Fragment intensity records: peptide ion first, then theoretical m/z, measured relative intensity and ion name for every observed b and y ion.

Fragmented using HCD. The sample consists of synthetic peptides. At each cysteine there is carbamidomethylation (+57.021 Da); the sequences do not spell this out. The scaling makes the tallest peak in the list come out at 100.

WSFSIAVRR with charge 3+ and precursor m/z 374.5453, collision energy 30
175.119	31	y1
215.648	1	y3(2+)
251.166	7	y4(2+)
274.119	2	b2
307.708	6	y5(2+)
331.220	2	y2
351.224	35	y6(2+)
424.759	38	y7(2+)
430.288	4	y3
468.275	100	y8(2+)
501.326	11	y4
614.410	3	y5
701.442	6	y6

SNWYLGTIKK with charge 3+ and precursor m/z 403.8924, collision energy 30
147.113	39	y1
202.082	45	b2
245.173	5	y4(2+)
273.684	11	y5(2+)
275.208	42	y2
330.226	14	y6(2+)
388.162	21	b3
388.292	28	y3
411.758	16	y7(2+)
489.340	15	y4
504.797	4	y8(2+)
546.361	100	y5
659.445	91	y6
822.508	47	y7

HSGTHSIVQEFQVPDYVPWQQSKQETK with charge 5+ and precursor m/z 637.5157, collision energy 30
147.113	9	y1
225.098	2	b2
248.160	7	y2
304.133	2	b6(2+)
360.675	6	b7(2+)
377.203	1	y3
410.209	12	b8(2+)
474.238	36	b9(2+)
505.262	2	y4
538.760	100	b10(2+)
578.621	18	y14(3+)
581.796	6	y9(2+)
612.294	27	b11(2+)
630.323	50	y10(2+)
676.323	31	b12(2+)
679.857	8	y11(2+)
703.353	7	y17(3+)
725.857	5	b13(2+)
746.367	3	y18(3+)
761.388	10	y12(2+)
774.384	2	b14(2+)
818.902	7	y13(2+)
819.411	20	b8
848.447	7	y7
867.428	39	y14(2+)
947.469	6	b9
976.506	6	y8
1076.512	7	b10
1162.585	3	y9
1223.580	5	b11
1259.638	44	y10

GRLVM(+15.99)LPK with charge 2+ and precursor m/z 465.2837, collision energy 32
147.113	15	y1
213.645	1	b4(2+)
214.130	4	b2
244.166	100	y2
287.163	17	b5(2+)
327.214	1	b3
343.705	3	b6(2+)
357.250	5	y3
358.722	1	y6(2+)
392.231	3	b7(2+)
426.282	12	b4
436.773	1	y7(2+)
504.285	3	y4
573.318	31	b5
603.353	3	y5
686.402	49	b6
716.438	4	y6

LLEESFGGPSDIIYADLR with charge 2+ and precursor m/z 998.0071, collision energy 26
175.119	31	y1
227.175	58	b2
288.203	79	y2
356.218	34	b3
403.230	27	y3
474.267	30	y4
485.261	23	b4
572.293	30	b5
637.330	60	y5
712.364	8	y13(2+)
750.414	29	y6
776.383	14	b7
833.404	15	b8
863.499	20	y7
978.525	8	y8
1162.610	71	y10
1219.632	58	y11
1276.653	100	y12
1423.722	39	y13
1510.754	28	y14

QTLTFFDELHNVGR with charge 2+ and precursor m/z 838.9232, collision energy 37
175.119	80	y1
230.114	41	b2
232.140	19	y2
331.209	10	y3
445.252	33	y4
582.311	46	y5
695.395	36	y6
824.437	75	y7
939.464	80	y8
1086.533	100	y9
1233.601	66	y10
1334.649	41	y11
1447.733	37	y12

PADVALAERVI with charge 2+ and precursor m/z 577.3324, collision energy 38
132.102	3	y1
169.097	29	b2
231.170	2	y2
284.124	100	b3
383.193	12	b4
387.271	12	y3
454.230	7	b5
462.251	1	b9(2+)
516.314	8	y4
587.351	33	y5
700.435	39	y6
771.472	67	y7
870.541	27	y8
985.568	43	y9
1056.605	32	y10

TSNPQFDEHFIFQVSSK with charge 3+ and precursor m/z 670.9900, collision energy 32
147.113	12	y1
161.092	30	y3(2+)
189.087	29	b2
234.145	17	y2
303.130	5	b3
321.177	42	y3
420.245	18	y4
546.795	9	y9(2+)
548.304	11	y5
611.317	9	y10(2+)
668.830	6	y11(2+)
695.372	42	y6
742.364	32	y12(2+)
806.394	12	y13(2+)
808.456	26	y7
845.897	5	b14(2+)
854.920	100	y14(2+)
911.942	12	y15(2+)
955.525	32	y8
1092.584	11	y9
1221.626	5	y10
1336.653	10	y11
1483.722	16	y12

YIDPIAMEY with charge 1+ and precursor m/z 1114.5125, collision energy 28
182.081	1	y1
277.155	7	b2
311.124	10	y2
392.182	56	b3
442.164	10	y3
489.234	43	b4
513.201	10	y4
602.318	35	b5
626.285	2	y5
673.356	93	b6
723.338	100	y6
804.396	68	b7
838.365	14	y7
933.439	45	b8

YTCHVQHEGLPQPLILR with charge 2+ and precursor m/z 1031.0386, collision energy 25
175.119	19	y1
288.203	16	y2
514.371	9	y4
562.208	24	b4
611.424	24	y5
661.276	56	b5
789.335	32	b6
818.968	20	y14(2+)
836.535	100	y7
898.983	22	y15(2+)
926.394	20	b7
1006.641	52	y9
1055.436	42	b8
1135.683	27	y10
1225.542	61	b10
1272.742	44	y11
1400.801	46	y12
1450.653	12	b12
1499.869	19	y13
1773.874	8	b15

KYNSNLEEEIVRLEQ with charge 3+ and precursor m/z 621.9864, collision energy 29
136.074	10	immonium Y
147.076	100	y1
276.119	3	y2
292.166	3	b2
304.145	2	b5(2+)
360.687	2	b6(2+)
379.232	3	y6(2+)
406.208	5	b3
425.209	4	b7(2+)
489.730	4	b8(2+)
493.241	2	b4
508.275	2	y8(2+)
545.304	27	y4
554.251	4	b9(2+)
607.283	18	b5
644.373	79	y5
660.328	2	b11(2+)
720.367	26	b6
729.875	4	y12(2+)
738.378	17	b12(2+)
757.457	38	y6
786.897	2	y13(2+)
794.920	11	b13(2+)
849.410	24	b7
859.441	36	b14(2+)
886.499	23	y7
978.453	14	b8
1015.542	22	y8
1107.495	21	b9
1144.584	3	y9
1220.579	4	b10

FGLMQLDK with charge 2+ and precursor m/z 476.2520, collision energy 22
147.113	11	y1
205.097	51	b2
262.140	15	y2
317.665	1	y5(2+)
318.181	29	b3
374.207	24	y6(2+)
375.224	12	y3
402.718	2	y7(2+)
449.222	4	b4
503.282	28	y4
577.280	4	b5
634.323	81	y5
690.364	4	b6
747.407	62	y6
804.428	100	y7